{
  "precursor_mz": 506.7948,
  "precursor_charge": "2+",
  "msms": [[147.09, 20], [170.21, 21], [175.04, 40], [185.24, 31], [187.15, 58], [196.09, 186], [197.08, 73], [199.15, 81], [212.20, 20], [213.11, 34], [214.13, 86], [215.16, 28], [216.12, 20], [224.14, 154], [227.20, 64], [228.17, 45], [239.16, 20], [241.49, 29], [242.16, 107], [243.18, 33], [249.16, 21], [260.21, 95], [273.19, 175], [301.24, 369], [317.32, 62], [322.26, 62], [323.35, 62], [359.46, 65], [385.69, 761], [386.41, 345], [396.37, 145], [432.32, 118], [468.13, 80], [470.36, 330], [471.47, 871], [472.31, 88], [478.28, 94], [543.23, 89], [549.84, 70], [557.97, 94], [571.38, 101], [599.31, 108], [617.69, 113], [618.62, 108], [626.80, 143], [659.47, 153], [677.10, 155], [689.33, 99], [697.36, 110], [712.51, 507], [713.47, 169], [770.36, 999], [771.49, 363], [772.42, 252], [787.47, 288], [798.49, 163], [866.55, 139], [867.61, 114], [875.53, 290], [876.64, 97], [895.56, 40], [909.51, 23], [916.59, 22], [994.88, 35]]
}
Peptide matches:
#1 HYLEPLLK (prob. 99%)
Modified residues: none; Monoisotopic mass: 1011.5753 Da; Intensity explained: 31%; Bonds covered: 6 of 7; Protein match: Cation channel sperm-associated auxiliary subunit beta (Catsperb, A2RTF1); Residues: 1000-1007; Precursor neutral mass: 1011.575 Da; Stretches of unproven order: P5-L6
Peak identities:
147.09 → y1
260.21 → y2
470.36 → y4
599.31 → y5
712.51 → y6
875.53 → y7
301.24 → b2
543.23 → b4
866.55 → b7
242.16 → y2-18
396.37 → b3-18
273.19 → a2
386.41 → a3
713.47 → y6 M+1
876.64 → y7 M+1

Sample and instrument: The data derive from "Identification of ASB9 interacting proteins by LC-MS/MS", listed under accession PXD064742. Sample organism: Mus musculus. Experimental condition: material: testis lysate; treatment: immunoprecipitation with anti-ASB9 antibody; extract: ASB9 immunoprecipitate, in-gel digest. The enzyme used for digestion was trypsin. Acquired on LTQ Orbitrap Velos. Fragment masses are of low resolution, good to about 0.5 m/z.